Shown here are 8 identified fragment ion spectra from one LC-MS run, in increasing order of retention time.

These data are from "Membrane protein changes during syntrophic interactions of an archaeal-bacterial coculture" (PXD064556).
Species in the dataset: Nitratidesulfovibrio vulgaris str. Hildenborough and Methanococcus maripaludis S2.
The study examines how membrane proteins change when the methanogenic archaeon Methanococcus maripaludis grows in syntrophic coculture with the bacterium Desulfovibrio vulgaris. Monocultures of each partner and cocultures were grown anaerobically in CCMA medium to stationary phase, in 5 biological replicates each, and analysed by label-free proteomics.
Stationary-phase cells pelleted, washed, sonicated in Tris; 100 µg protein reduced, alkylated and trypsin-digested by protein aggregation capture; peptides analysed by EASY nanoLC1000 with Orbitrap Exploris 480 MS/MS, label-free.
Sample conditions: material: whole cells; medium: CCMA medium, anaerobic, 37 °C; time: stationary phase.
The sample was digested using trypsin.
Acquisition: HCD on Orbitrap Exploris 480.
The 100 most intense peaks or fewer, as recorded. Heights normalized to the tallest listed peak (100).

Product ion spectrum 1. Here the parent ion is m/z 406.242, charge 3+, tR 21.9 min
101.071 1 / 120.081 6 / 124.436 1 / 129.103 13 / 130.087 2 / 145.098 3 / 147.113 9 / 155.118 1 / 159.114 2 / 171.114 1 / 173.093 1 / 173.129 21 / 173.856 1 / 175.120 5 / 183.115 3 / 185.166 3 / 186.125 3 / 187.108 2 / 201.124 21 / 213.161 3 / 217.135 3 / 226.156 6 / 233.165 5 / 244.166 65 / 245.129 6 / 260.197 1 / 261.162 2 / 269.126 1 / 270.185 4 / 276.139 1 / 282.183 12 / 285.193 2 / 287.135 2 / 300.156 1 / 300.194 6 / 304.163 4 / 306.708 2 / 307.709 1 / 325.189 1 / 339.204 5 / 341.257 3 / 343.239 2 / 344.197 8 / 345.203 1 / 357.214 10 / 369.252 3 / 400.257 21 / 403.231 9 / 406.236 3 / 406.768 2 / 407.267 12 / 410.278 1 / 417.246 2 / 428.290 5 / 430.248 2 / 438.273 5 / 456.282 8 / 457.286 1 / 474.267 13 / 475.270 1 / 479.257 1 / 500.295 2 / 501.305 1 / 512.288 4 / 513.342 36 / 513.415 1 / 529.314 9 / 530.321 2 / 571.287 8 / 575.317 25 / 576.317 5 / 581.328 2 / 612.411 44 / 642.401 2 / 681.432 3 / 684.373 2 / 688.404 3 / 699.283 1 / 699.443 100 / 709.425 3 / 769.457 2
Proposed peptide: GKPFVITAVER
ID confidence: very strong, 99%
Other possibilities: n/a
Elemental formula: C56H93N15O15
Annotation: y1 175.120; y2 304.163; y3 403.231; y4 474.267; y5 575.317; y6 688.404; b2 186.125; b4 430.248; b5 529.314; b6 642.401; y2-NH3 287.135; y7-H2O 769.457; b5-NH3 512.288; Imm-F 120.081; y4+i 475.270; b5+i 530.321; y5+i 576.317
Looks chimeric with: ISVIGVPK, charge 2, m/z 406.77; its peaks: y1 147.113; b2 201.124; y2 244.166; b3 300.194; y4 400.257; y5 513.342; y6 612.411; y7 699.443

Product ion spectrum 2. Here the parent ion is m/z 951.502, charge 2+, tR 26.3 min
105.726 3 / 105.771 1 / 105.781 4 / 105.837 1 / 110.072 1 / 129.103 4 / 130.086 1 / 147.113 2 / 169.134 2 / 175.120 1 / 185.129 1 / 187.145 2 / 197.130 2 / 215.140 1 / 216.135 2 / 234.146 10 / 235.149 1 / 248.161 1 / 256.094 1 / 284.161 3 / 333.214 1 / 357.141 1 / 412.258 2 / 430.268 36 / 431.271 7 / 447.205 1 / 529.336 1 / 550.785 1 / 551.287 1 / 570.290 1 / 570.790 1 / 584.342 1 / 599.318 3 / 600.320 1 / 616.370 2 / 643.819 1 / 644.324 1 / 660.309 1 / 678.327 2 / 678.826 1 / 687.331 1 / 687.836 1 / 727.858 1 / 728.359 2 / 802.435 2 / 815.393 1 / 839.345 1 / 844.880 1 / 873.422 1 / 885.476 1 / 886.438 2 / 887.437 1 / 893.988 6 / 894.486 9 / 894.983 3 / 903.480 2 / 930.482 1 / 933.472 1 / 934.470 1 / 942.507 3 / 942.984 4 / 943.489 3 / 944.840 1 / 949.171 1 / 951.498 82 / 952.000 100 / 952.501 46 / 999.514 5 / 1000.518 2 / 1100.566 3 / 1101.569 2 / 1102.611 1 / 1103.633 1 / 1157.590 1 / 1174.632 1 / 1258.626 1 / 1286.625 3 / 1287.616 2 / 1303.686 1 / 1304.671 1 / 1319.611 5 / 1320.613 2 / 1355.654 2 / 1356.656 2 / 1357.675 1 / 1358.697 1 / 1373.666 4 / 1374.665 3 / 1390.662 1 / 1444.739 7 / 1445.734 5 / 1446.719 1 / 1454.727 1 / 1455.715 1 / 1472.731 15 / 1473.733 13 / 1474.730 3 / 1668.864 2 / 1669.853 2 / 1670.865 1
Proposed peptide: DLRVDESALTGESVPVSK
ID confidence: very strong, 99%
Other possibilities: n/a
Elemental formula: C80H136N22O31
Annotation: y1 147.113; y2 234.146; y3 333.214; y4 430.268; y5 529.336; y6 616.370; y8 802.435; y9 903.480; y12 1174.632; y13 1303.686; y17(2+) 893.988; b5 599.318; b6 728.359; b7 815.393; b8 886.438; b9 999.514; b10 1100.566; b10(2+) 550.785; b11 1157.590; b12 1286.625; b12(2+) 643.819; b13 1373.666; b13(2+) 687.331; b14 1472.731; b16 1668.864; y1-H2O 129.103; y1-NH3 130.086; y2-H2O 216.135; y4-H2O 412.258; y9-H2O 885.476; b11-H2O(2+) 570.290; b13-H2O 1355.654; b13-H2O(2+) 678.327; b14-H2O 1454.727; b14-NH3 1455.715; b14-H2O(2+) 727.858; a12 1258.626; a14 1444.739; precursor-NH3(2+) 942.984; precursor(2+) 951.498; internal VP-CO 169.134; internal AL 185.129; internal LT-CO 187.145; internal VP 197.130; internal LT 215.140; internal SVP 284.161; y2+i 235.149; y4+i 431.271; b10(2+)+i 551.287; b11-H2O(2+)+i 570.790; b5+i 600.320; b12(2+)+i 644.324; b13-H2O(2+)+i 678.826; b13(2+)+i 687.836; b8+i 887.437; y17(2+)+i 894.486; y17(2+)+2i 894.983; precursor-NH3(2+)+i 943.489; precursor(2+)+i 952.000; precursor(2+)+2i 952.501; b9+i 1000.518; b10+i 1101.569; b13-H2O+i 1356.656; b13+i 1374.665; a14+i 1445.734; b14+i 1473.733; b14+2i 1474.730; b16+i 1669.853; b16+2i 1670.865

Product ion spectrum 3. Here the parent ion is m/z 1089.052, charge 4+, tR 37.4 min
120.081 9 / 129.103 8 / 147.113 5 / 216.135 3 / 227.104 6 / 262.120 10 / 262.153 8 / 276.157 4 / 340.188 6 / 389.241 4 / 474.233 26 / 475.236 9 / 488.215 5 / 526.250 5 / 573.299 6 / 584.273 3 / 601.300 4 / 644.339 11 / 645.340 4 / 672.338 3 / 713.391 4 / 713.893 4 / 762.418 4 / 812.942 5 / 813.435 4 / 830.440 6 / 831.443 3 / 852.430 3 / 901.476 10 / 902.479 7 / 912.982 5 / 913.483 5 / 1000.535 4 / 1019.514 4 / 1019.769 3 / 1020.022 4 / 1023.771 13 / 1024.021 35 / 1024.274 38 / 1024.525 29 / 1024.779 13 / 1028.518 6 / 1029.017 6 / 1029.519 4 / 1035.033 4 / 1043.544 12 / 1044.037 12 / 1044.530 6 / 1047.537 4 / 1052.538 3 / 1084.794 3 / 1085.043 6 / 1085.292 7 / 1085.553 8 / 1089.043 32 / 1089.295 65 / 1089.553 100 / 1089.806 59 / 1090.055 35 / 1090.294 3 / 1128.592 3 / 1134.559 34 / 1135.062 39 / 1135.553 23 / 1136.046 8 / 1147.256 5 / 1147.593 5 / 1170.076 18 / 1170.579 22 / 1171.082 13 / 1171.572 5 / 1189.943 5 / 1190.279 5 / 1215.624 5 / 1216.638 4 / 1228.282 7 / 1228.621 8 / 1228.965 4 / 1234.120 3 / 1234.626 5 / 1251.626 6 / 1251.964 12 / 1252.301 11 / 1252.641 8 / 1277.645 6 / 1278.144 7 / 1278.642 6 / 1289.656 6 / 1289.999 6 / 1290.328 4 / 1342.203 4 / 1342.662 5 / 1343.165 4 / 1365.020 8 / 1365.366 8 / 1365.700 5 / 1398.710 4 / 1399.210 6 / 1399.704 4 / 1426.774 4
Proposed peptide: FNPELADQGKNPFVLESKAPDGTMQDFLAGENRYALLEK
ID confidence: very strong, 99%
Other possibilities: n/a
Elemental formula: C194H298N50O62S
Annotation: y1 147.113; y2 276.157; y3 389.241; y13(2+) 762.418; y18(2+) 1028.518; y20(2+) 1134.559; y21(2+) 1170.076; y22(2+) 1234.120; y23(2+) 1277.645; y25(2+) 1398.710; y34(3+) 1251.626; y37(4+) 1023.771; b2 262.120; b4 488.215; b5 601.300; b6 672.338; b19(2+) 1043.544; y1-H2O 129.103; y18-H2O(2+) 1019.514; b5-NH3 584.273; b19-NH3(2+) 1035.033; precursor-NH3(4+) 1084.794; precursor(4+) 1089.043; internal PEL 340.188; internal PELAD 526.250; Imm-F 120.081; y18-H2O(2+)+i 1020.022; y37(4+)+i 1024.021; y37(4+)+2i 1024.274; y37(4+)+3i 1024.525; y18(2+)+i 1029.017; y18(2+)+2i 1029.519; b19(2+)+i 1044.037; b19(2+)+2i 1044.530; precursor-NH3(4+)+i 1085.043; precursor-NH3(4+)+2i 1085.292; precursor(4+)+i 1089.295; precursor(4+)+2i 1089.553; precursor(4+)+3i 1089.806; y20(2+)+i 1135.062; y21(2+)+i 1170.579; y21(2+)+2i 1171.082; y22(2+)+i 1234.626; y34(3+)+i 1251.964; y34(3+)+2i 1252.301; y34(3+)+3i 1252.641; y23(2+)+i 1278.144; y23(2+)+2i 1278.642; y25(2+)+i 1399.210; y25(2+)+2i 1399.704
Looks chimeric with: ASASLVDGIKVDYYGTPTPISQVASVAVPDSR, charge 3, m/z 1088.57; its peaks: y2 262.153; y4 474.233; y5 573.299; y6 644.339; y8 830.440; y9 901.476

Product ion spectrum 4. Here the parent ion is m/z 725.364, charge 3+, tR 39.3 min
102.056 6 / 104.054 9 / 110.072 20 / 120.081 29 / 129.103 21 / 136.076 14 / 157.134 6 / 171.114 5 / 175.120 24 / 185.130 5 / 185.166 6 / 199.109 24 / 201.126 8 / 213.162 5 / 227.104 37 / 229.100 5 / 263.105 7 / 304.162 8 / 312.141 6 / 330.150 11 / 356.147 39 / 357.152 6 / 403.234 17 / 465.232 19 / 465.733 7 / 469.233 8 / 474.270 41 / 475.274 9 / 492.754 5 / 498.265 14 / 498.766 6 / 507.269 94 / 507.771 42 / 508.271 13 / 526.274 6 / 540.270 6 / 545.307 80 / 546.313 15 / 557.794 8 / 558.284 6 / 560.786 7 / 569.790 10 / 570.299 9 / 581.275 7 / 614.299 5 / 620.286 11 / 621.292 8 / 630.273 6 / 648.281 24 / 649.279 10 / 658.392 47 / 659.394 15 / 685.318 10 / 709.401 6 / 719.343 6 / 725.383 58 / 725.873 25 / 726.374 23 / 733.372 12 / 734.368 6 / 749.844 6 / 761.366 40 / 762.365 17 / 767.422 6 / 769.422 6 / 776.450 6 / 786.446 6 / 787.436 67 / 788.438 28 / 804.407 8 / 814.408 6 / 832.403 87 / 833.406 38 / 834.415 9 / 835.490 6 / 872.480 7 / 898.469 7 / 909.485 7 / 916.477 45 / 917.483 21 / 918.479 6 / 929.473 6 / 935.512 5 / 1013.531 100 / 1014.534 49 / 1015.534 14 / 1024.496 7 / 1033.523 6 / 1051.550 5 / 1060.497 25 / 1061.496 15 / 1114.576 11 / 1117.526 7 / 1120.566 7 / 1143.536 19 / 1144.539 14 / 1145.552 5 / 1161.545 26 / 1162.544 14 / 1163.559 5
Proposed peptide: FDFTHIAPMTPEELAAVER
ID confidence: very strong, 99%
Other possibilities: n/a
Elemental formula: C98H148N24O30S
Annotation: y1 175.120; y2 304.162; y3 403.234; y4 474.270; y5 545.307; y6 658.392; y7 787.436; y8 916.477; y9 1013.531; y9(2+) 507.269; y10 1114.576; y10(2+) 557.794; b2 263.105; b5 648.281; b6 761.366; b7 832.403; b8(2+) 465.232; b9 1060.497; b10 1161.545; b10(2+) 581.275; y7-H2O 769.422; y8-H2O 898.469; y9-H2O(2+) 498.265; b5-H2O 630.273; b10-H2O 1143.536; b12-H2O(2+) 685.318; b13-H2O(2+) 749.844; a5 620.286; a6 733.372; a7 804.407; internal IA-CO 157.134; internal AV 171.114; internal IA 185.130; internal TP 199.109; internal PE 227.104; internal PM 229.100; internal PMT-H2O 312.141; internal PMT 330.150; internal PEE 356.147; internal PEEL 469.233; internal PEELA 540.270; Imm-E 102.056; Imm-M 104.054; Imm-H 110.072; Imm-F 120.081; internal PEE+i 357.152; b8(2+)+i 465.733; y4+i 475.274; y9-H2O(2+)+i 498.766; y9(2+)+i 507.771; y9(2+)+2i 508.271; y5+i 546.313; a5+i 621.292; b5+i 649.279; y6+i 659.394; b6+i 762.365; y7+i 788.438; b7+i 833.406; b7+2i 834.415; y8+i 917.483; y8+2i 918.479; y9+i 1014.534; y9+2i 1015.534; b9+i 1061.496; b10-H2O+i 1144.539; b10-H2O+2i 1145.552; b10+i 1162.544

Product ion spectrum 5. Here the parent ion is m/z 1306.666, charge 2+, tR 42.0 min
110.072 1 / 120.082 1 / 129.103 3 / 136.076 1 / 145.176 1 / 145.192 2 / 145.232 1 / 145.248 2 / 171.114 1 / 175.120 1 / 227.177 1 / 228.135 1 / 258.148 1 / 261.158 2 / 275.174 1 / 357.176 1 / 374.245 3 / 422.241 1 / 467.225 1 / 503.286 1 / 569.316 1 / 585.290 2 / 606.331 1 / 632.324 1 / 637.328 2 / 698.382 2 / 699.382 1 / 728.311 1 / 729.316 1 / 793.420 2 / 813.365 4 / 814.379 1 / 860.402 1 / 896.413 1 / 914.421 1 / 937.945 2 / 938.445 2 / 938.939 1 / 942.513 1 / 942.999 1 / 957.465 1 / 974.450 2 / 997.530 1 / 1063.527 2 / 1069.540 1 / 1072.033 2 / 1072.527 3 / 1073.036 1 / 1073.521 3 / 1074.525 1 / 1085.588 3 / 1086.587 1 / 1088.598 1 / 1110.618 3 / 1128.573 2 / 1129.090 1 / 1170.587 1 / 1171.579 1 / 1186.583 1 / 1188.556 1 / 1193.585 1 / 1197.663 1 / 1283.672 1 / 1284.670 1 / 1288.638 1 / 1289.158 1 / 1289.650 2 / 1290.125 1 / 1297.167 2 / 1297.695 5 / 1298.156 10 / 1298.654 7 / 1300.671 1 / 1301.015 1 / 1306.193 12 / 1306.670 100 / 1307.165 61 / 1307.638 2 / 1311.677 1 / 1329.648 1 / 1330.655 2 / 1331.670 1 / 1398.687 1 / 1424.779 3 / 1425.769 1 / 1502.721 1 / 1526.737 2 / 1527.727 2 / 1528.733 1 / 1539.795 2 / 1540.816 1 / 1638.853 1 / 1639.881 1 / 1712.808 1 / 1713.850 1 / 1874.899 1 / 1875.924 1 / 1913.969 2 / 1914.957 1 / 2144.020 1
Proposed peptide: LQDEIERILSNIDVNNNEELNK
ID confidence: very strong, 98%
Other possibilities: n/a
Elemental formula: C109H182N32O42
Annotation: y2 261.158; y3 374.245; y4 503.286; y5 632.324; y7 860.402; y8 974.450; y10 1188.556; y13 1502.721; y16(2+) 942.999; y19(2+) 1128.573; b3 357.176; b8 997.530; b9 1110.618; b10 1197.663; b11 1311.677; b12 1424.779; b13 1539.795; b14 1638.853; y1-H2O 129.103; precursor-NH3(2+) 1298.156; precursor(2+) 1306.670; precursor-NH3(2+)+i 1298.654; precursor(2+)+i 1307.165
Looks chimeric with: IGLGQPLGYGQEDITFEGVGIEYR, charge 2, m/z 1306.17; its peaks: b2 171.114; y1 175.120; y3 467.225; y5 637.328; y7 793.420; y9 1069.540; y10 1170.587; y11 1283.672; y12 1398.687; y15 1712.808; b18 1875.924

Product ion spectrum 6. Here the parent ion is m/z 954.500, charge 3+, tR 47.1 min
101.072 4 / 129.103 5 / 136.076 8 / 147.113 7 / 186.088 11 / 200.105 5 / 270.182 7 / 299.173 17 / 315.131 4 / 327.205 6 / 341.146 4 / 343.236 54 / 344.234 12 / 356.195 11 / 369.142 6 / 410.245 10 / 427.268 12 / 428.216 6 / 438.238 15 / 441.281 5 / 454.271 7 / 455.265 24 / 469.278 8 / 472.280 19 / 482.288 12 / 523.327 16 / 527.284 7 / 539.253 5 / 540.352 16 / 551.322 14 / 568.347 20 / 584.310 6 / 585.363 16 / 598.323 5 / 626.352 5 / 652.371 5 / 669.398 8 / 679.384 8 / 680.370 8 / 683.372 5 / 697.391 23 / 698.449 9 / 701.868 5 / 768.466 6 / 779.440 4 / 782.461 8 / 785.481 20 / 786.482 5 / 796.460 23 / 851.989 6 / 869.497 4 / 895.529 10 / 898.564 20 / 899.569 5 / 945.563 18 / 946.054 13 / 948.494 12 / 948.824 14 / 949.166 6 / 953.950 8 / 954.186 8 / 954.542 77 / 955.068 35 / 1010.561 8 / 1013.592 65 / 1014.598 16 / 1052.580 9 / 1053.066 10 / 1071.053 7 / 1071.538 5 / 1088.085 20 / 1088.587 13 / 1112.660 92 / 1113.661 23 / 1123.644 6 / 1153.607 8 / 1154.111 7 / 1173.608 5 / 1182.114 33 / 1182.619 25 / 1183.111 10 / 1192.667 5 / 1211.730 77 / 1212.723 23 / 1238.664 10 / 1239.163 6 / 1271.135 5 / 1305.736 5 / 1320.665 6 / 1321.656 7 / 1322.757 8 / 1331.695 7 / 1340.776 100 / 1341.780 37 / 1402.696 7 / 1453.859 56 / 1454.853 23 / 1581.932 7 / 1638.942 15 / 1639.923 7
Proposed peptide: QADALGMATANDLIGPVRDILEDHGIR
ID confidence: strong, 90%
Other possibilities: n/a
Elemental formula: C121H201N37O41S
Annotation: y4 482.288; y15(2+) 851.989; y19(2+) 1052.580; y20(2+) 1088.085; y21(2+) 1153.607; y22(2+) 1182.114; y23(2+) 1238.664; y25(2+) 1331.695; b2 200.105; b3 315.131; y12-NH3(2+) 701.868; y22-NH3(2+) 1173.608; b4-NH3 369.142; b6-NH3 539.253; a1 101.072; precursor-H2O(3+) 948.494; precursor-H2O(3+)+i 948.824; precursor-H2O(3+)+2i 949.166; y20(2+)+i 1088.587; y21(2+)+i 1154.111; y22(2+)+i 1182.619; y22(2+)+2i 1183.111; y23(2+)+i 1239.163
Looks chimeric with: VGIGQLEVVDLSILEPVK, charge 2, m/z 954.56; its peaks: y1 147.113; b3 270.182; b4 327.205; y3 343.236; b5 455.265; y4 472.280; b6 568.347; y5 585.363; b7 697.391; y6 698.449; y7 785.481; b8 796.460; b9 895.529; y8 898.564; b10 1010.561; y9 1013.592; y10 1112.660; b11 1123.644; y11 1211.730; y12 1340.776; y13 1453.859; y15 1638.942

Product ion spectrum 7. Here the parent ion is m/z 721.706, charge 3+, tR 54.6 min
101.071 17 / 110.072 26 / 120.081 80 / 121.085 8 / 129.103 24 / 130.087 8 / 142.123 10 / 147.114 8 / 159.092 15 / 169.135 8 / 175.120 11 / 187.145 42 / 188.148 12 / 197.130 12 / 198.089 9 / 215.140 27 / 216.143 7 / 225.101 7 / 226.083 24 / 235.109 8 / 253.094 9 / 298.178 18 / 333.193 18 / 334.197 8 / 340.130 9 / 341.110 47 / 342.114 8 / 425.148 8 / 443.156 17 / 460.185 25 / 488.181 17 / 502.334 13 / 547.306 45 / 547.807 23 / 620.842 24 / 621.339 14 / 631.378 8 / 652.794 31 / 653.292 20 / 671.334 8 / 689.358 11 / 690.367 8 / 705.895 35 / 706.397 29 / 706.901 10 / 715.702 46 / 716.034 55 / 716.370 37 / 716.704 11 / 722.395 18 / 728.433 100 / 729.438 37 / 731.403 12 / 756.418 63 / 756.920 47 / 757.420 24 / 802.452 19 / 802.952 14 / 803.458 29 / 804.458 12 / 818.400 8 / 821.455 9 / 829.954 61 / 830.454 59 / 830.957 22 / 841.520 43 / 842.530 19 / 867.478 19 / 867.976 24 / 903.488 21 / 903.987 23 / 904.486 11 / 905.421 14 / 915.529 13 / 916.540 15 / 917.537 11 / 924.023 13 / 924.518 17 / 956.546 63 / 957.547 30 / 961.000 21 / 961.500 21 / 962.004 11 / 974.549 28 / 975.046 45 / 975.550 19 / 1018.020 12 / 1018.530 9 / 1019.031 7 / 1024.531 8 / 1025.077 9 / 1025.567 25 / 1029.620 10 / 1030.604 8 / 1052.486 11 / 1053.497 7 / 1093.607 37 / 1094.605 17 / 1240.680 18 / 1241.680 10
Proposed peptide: QNDFFTGLFHDLPELLTR
ID confidence: very strong, 99%
Other possibilities: n/a
Elemental formula: C100H147N25O29
Annotation: y1 175.120; y4 502.334; y5 631.378; y6 728.433; y7 841.520; y8 956.546; y9 1093.607; y9(2+) 547.306; y10 1240.680; y10(2+) 620.842; y12(2+) 705.895; y13(2+) 756.418; y14(2+) 829.954; y15(2+) 903.488; y16(2+) 961.000; y17(2+) 1018.020; b2-H2O 225.101; b2-NH3 226.083; b3-H2O 340.130; b3-NH3 341.110; b4-NH3 488.181; b8-H2O 905.421; b9-H2O 1052.486; b11-H2O(2+) 652.794; a1 101.071; precursor-H2O(3+) 715.702; internal LT-CO 187.145; internal LT-H2O 197.130; internal LT 215.140; internal HD 253.094; Imm-H 110.072; Imm-F 120.081; Imm-F+i 121.085; internal LT-CO+i 188.148; internal LT+i 216.143; b3-NH3+i 342.114; y9(2+)+i 547.807; y10(2+)+i 621.339; b11-H2O(2+)+i 653.292; y12(2+)+i 706.397; y12(2+)+2i 706.901; precursor-H2O(3+)+i 716.034; precursor-H2O(3+)+2i 716.370; precursor-H2O(3+)+3i 716.704; y6+i 729.438; y13(2+)+i 756.920; y13(2+)+2i 757.420; y14(2+)+i 830.454; y14(2+)+2i 830.957; y7+i 842.530; y15(2+)+i 903.987; y15(2+)+2i 904.486; y8+i 957.547; y16(2+)+i 961.500; y16(2+)+2i 962.004; y17(2+)+i 1018.530; y17(2+)+2i 1019.031; b9-H2O+i 1053.497; y9+i 1094.605; y10+i 1241.680

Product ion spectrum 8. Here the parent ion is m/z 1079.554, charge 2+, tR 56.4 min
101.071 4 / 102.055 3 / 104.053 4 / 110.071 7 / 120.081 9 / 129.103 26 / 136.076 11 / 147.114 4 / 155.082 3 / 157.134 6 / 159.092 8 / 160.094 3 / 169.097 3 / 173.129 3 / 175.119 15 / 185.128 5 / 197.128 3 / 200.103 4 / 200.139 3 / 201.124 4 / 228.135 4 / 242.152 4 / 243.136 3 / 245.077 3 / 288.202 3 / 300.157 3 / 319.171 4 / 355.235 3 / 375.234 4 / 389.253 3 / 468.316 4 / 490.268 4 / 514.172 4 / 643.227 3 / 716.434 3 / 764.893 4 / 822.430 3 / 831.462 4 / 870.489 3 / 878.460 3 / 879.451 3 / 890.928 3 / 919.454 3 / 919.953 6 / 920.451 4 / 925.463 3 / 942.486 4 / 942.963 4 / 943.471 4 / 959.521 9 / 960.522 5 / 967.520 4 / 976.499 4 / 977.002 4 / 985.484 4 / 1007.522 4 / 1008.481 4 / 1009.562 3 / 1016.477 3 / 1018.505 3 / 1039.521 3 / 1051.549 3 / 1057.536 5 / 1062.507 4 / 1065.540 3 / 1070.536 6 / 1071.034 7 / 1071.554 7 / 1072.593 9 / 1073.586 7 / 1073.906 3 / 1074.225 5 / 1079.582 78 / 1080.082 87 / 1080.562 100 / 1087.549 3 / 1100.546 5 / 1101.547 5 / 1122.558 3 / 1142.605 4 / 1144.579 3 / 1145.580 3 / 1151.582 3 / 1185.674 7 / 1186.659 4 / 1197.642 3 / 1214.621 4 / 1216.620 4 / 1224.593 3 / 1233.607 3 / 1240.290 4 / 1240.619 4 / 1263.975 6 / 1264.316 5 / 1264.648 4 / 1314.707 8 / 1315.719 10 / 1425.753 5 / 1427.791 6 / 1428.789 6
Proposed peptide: QADDTEALELLQDLIDVTR
ID confidence: very strong, 99%
Other possibilities: n/a
Elemental formula: C91H152N24O36
Annotation: y1 175.119; y3 375.234; y4 490.268; y6 716.434; y7 831.462; y8 959.521; y9 1072.593; y10 1185.674; y11 1314.707; y12 1427.791; b2 200.103; y8-NH3 942.486; b5-NH3 514.172; b6-NH3 643.227; a1 101.071; precursor-H2O(2+) 1070.536; internal LLQ 355.235; Imm-E 102.055; y8+i 960.522; precursor-H2O(2+)+i 1071.034; y11+i 1315.719; y12+i 1428.789